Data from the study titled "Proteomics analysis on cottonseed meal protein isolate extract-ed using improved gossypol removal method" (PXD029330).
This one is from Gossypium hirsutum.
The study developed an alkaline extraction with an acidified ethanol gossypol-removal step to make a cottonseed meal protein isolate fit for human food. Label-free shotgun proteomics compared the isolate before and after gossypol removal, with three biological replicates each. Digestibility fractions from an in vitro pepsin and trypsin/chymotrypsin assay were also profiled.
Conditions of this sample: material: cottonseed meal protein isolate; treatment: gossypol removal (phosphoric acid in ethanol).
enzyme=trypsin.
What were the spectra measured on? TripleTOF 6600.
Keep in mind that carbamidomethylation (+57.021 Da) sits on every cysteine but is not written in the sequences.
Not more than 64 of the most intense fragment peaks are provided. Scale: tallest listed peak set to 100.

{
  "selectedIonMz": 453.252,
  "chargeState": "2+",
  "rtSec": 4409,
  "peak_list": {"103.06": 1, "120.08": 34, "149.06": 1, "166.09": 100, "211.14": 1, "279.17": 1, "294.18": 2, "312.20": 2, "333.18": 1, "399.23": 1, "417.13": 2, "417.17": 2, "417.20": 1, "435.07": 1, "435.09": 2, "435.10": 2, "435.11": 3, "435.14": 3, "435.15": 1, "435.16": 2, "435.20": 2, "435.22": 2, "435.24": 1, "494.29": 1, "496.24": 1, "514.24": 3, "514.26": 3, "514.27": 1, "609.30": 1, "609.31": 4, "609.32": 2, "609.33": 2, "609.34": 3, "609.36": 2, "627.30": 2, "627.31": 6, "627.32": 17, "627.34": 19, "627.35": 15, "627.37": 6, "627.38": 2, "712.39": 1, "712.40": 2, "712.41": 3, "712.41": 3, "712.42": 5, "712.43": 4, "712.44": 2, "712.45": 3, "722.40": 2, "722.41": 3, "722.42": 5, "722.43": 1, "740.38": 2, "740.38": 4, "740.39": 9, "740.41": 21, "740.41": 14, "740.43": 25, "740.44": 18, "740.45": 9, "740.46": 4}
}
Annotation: [(120.08, "immonium F"), (166.09, "y1"), (211.14, "b2"), (279.17, "y2"), (294.18, "b3-H2O"), (312.20, "b3"), (494.29, "b5-H2O"), (514.26, "internal PTLSD"), (609.32, "b6-H2O"), (627.34, "b6"), (722.41, "b7-H2O"), (740.41, "b7")]
Likeliest peptide: LPTLSDIF (90%)
Modifications: none; Matched intensity: 45%; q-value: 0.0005; Observed mass: 904.489 Da; Stretches of unproven order: L1-P2, L4-D6